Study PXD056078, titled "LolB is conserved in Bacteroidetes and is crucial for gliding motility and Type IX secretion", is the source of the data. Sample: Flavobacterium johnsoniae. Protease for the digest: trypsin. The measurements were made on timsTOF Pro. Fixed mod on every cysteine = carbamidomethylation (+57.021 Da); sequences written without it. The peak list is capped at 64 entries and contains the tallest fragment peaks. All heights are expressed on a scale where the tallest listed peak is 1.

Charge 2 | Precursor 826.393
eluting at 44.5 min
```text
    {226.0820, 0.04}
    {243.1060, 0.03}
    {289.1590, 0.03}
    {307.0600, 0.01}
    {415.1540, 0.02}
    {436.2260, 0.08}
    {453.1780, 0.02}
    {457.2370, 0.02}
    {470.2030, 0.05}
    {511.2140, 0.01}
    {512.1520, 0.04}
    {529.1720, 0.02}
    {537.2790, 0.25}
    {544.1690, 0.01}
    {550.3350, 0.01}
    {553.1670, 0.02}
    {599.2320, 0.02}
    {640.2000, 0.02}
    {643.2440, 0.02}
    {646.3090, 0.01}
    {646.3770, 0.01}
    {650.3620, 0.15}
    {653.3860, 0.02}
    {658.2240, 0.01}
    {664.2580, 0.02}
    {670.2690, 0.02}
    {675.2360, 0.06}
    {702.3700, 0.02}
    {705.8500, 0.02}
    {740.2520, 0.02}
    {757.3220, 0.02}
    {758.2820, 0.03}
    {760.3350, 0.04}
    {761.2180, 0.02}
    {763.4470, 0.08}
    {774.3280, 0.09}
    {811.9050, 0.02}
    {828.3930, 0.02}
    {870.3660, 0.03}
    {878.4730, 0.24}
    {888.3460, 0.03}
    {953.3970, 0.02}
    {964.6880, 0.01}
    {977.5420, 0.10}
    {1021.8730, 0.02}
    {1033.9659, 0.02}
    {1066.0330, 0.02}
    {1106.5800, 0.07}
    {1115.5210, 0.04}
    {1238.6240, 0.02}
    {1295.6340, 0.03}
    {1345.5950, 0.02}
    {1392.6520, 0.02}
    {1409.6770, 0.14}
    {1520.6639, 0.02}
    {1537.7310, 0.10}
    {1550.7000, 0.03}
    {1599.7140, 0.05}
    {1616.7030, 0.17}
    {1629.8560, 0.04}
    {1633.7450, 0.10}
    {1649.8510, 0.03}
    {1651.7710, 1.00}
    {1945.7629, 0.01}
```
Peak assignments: 226.0820 (b2-NH3+), 243.1060 (b2+), 289.1590 (y3+), 415.1540 (b4+), 436.2260 (y4+), 529.1720 (b5-NH3+), 537.2790 (y5+), 650.3620 (y6+), 658.2240 (b6-NH3+), 675.2360 (b6+), 763.4470 (y7+), 878.4730 (y8+), 977.5420 (y9+), 1106.5800 (y10+), 1115.5210 (b10+), 1345.5950 (b12-H2O+), 1392.6520 (y13-NH3+), 1409.6770 (y13+), 1537.7310 (y14+), 1651.7710 (p+)
Possible sequences:
#1 NQN(deam)GMEVDIITFGGR, probability 80%
#2 none of these, probability 20%